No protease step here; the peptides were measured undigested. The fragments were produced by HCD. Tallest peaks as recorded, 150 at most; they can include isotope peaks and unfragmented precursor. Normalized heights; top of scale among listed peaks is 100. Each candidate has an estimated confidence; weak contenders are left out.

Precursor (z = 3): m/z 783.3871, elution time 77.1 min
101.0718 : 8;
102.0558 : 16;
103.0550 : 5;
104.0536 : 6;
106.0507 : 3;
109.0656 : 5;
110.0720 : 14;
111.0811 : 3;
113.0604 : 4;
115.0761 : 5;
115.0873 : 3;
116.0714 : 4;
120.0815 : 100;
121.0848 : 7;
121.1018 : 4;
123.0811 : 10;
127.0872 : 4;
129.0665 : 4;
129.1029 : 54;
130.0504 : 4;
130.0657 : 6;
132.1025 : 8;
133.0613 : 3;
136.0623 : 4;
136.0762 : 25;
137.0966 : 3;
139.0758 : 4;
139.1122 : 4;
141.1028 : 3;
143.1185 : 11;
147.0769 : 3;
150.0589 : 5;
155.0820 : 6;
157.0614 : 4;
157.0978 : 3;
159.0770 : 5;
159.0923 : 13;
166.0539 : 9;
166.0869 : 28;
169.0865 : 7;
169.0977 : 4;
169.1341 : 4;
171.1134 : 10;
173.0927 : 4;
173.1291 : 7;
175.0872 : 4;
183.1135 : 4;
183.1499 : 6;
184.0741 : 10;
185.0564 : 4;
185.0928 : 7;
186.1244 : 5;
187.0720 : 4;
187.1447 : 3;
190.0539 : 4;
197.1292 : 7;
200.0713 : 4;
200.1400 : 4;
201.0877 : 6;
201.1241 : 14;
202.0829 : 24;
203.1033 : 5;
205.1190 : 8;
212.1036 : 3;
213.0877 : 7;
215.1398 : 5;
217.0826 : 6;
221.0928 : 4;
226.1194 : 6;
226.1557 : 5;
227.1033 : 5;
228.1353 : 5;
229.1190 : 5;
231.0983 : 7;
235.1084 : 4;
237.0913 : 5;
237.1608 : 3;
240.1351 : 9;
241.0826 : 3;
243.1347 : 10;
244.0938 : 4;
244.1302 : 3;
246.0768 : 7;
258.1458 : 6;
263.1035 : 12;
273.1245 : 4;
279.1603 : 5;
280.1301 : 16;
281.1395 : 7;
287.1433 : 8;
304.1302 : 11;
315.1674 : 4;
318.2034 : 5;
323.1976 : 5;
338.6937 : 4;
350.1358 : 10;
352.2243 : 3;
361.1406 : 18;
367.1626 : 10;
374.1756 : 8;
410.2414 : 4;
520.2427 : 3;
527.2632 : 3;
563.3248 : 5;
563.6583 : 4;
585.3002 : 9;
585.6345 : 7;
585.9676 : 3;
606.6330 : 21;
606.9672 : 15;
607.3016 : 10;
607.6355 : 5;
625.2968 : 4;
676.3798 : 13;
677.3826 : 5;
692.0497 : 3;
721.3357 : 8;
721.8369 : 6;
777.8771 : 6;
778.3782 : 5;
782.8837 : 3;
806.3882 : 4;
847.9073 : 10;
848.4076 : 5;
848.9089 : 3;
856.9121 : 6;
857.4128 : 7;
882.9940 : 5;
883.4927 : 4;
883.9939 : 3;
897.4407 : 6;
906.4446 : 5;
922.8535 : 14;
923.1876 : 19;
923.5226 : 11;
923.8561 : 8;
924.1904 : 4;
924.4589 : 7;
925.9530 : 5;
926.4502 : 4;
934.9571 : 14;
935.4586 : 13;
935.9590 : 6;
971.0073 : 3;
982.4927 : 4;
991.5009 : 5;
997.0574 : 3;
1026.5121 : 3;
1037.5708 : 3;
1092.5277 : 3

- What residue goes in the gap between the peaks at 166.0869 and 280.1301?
  The gap comes to 114.0432. The residue that fits is asparagine (N), residue mass 114.0429.

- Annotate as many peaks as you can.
  102.0558 = imm E; 110.0720 = imm H; 120.0815 = imm F; 121.0848 = imm F M+1; 159.0923 = imm W; 166.0869 = y1; 203.1033 = a2; 213.0877 = b2-18; 228.1353 = int(GIG); 231.0983 = b2; 240.1351 = int(GTV-18); 258.1458 = int(GTV); 263.1035 = y2-17; 280.1301 = y2; 315.1674 = int(ISN); 350.1358 = y3-17; 367.1626 = y3; 520.2427 = y5-17; 625.2968 = b5; 721.3357 = b12^2+; 721.8369 = b12^2+ M+1; 777.8771 = b13^2+; 778.3782 = b13^2+ M+1; 806.3882 = b14^2+; 847.9073 = b15-18^2+; 848.4076 = b15-18^2+ M+1; 848.9089 = b15-18^2+ M+2; 856.9121 = b15^2+; 857.4128 = b15^2+ M+1; 897.4407 = b16-18^2+; 906.4446 = b16^2+; 924.4589 = b7; 925.9530 = b17-18^2+; 926.4502 = b17-18^2+ M+1; 934.9571 = b17^2+; 935.4586 = b17^2+ M+1; 935.9590 = b17^2+ M+2; 982.4927 = b18-18^2+; 991.5009 = b18^2+

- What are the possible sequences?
  #1 TEKHEWITTEEGIGTVGISNF (confidence 0.99)